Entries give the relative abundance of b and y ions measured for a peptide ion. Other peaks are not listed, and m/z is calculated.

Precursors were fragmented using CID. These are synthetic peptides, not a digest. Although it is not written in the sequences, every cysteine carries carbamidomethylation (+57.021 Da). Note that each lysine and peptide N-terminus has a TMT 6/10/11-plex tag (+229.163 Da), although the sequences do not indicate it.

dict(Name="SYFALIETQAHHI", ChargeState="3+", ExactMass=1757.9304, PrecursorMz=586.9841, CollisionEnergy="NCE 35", mz_values=[269.161, 353.685, 406.220, 418.206, 474.749, 477.257, 480.266, 531.291, 566.809, 605.315, 627.334, 640.343, 698.371, 706.363, 721.875, 745.896, 811.455, 814.425, 835.406, 924.539, 948.490, 1053.582, 1061.574], intensity_values=[12.7, 8.5, 25.3, 8.5, 52.1, 21.1, 9.9, 91.6, 25.3, 7.0, 14.1, 2.8, 64.8, 40.8, 2.8, 11.3, 100.0, 25.3, 50.7, 19.7, 12.7, 8.5, 2.8], ion=["y2", "y6^2", "y3", "y7^2", "y8^2", "y4", "b2", "y9^2", "y10^2", "y5", "b3", "y11^2", "b4", "y6", "y12^2", "b11^2", "b5", "b12^2", "y7", "b6", "y8", "b7", "y9"])

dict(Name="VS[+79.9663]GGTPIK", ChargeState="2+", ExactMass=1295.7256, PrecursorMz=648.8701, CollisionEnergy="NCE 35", mz_values=[329.239, 376.276, 401.255, 489.360, 496.237, 553.258, 586.413, 610.280, 687.460, 711.328, 744.482, 801.503, 921.464, 968.502], intensity_values=[15.0, 39.0, 1.0, 5.0, 19.0, 6.0, 100.0, 23.0, 9.0, 12.0, 8.0, 65.0, 12.0, 5.0], ion=["b1", "y1", "y6^2", "y2", "b2", "b3", "y3", "b4", "y4", "b5", "y5", "y6", "b7", "y7"])

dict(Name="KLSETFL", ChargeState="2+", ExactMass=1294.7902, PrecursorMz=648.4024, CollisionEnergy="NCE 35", mz_values=[279.170, 380.218, 458.797, 509.261, 582.855, 587.428, 700.512, 787.544, 916.587, 1017.634, 1164.703], intensity_values=[3.0, 3.0, 60.0, 100.0, 83.0, 10.0, 4.0, 4.0, 10.0, 9.0, 1.0], ion=["y2", "y3", "b4^2", "y4", "b6^2", "b1", "b2", "b3", "b4", "b5", "b6"])

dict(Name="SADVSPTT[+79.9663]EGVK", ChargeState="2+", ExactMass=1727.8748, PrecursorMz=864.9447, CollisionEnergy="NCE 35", mz_values=[317.202, 376.276, 388.239, 475.344, 503.266, 520.765, 532.366, 602.335, 613.815, 661.408, 671.329, 689.367, 706.847, 786.419, 842.422, 887.467, 943.470, 1040.523, 1127.555, 1197.524, 1226.623, 1254.545, 1341.650, 1353.614, 1412.687], intensity_values=[5.0, 63.0, 8.0, 7.0, 100.0, 1.0, 41.0, 43.0, 1.0, 68.0, 6.0, 62.0, 4.0, 34.0, 26.0, 4.0, 7.0, 27.0, 25.0, 7.0, 31.0, 4.0, 4.0, 37.0, 5.0], ion=["b1", "y1", "b2", "y2", "b3", "y7^2", "y3", "b4", "y9^2", "y4", "y10^2", "b5", "y11^2", "b6", "y5", "b7", "y6", "y7", "y8", "b9", "y9", "b10", "y10", "b11", "y11"])

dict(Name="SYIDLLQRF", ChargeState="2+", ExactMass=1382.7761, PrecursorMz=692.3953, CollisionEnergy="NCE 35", mz_values=[317.202, 322.187, 450.246, 452.766, 480.266, 563.330, 593.350, 609.856, 676.414, 708.377, 791.441, 821.461, 904.525, 934.545, 1062.603, 1067.588], intensity_values=[6.0, 2.0, 2.0, 3.0, 11.0, 3.0, 11.0, 18.0, 91.0, 100.0, 7.0, 21.0, 6.0, 15.0, 7.0, 6.0], ion=["b1", "y2", "y3", "y7^2", "b2", "y4", "b3", "b8^2", "y5", "b4", "y6", "b5", "y7", "b6", "b7", "y8"])